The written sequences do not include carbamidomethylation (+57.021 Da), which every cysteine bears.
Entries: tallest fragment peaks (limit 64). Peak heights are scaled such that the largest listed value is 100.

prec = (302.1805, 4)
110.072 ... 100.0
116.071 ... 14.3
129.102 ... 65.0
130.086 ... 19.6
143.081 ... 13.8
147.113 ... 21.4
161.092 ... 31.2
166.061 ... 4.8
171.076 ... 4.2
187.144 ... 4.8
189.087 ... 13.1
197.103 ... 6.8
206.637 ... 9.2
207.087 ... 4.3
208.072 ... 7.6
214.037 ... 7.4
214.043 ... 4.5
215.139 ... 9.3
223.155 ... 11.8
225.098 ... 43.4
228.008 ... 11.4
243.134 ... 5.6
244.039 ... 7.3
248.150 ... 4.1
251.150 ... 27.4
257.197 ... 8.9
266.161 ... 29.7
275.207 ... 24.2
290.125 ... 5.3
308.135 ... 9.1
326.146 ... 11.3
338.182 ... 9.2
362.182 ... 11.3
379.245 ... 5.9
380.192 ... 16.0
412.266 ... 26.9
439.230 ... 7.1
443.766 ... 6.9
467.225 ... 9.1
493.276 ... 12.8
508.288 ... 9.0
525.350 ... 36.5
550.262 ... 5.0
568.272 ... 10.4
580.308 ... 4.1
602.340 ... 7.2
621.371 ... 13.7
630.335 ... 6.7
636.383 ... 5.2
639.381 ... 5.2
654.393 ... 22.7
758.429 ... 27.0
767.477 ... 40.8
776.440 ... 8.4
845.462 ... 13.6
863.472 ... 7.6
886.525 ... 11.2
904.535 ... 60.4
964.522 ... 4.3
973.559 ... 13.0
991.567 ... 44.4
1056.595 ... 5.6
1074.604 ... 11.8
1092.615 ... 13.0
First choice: LTSHLELHKK (99%)
Modified residues: none; Calculated mass: 1204.6928 Da; Precursor error: +0.1 ppm; Bond coverage: 9 of 9; Stretches of unproven order: none
Identified fragments: 110.072 is imm. H, 129.102 is y1-H2O+, 130.086 is y1-NH3+, 147.113 is y1+, 161.092 is int. TS-CO, 171.076 is int. TS-H2O, 187.144 is a2+, 189.087 is int. TS, 197.103 is int. SH-CO, 206.637 is y3++, 207.087 is int. SH-H2O, 215.139 is b2+, 223.155 is int. HL-CO, 225.098 is int. SH, 243.134 is int. LE, 251.150 is int. HL, 257.197 is y2-H2O+, 266.161 is int. HK, 275.207 is y2+, 308.135 is int. TSH-H2O, 326.146 is int. TSH, 338.182 is int. SHL, 362.182 is int. HLE-H2O, 379.245 is int. LHK, 380.192 is int. HLE, 412.266 is y3+, 439.230 is b4+, 443.766 is y7-H2O++, 467.225 is int. SHLE, 493.276 is int. HLEL, 508.288 is int. ELHK, 525.350 is y4+, 636.383 is y5-H2O+, 654.393 is y5+, 767.477 is y6+, 886.525 is y7-H2O+, 904.535 is y7+, 973.559 is y8-H2O+, 991.567 is y8+, 1074.604 is y9-H2O+, 1092.615 is y9+

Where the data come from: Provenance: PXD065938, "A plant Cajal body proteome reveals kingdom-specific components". The sample was sourced from Nicotiana benthamiana. Sample conditions: material: leaf; extract: streptavidin-enriched biotinylated proteins; treatment: biotin labelling; method: Q Exactive HF, top7; pooled peak list. The digestion used trypsin. Fragments with a clear isotope pattern were recalculated as singly charged ions.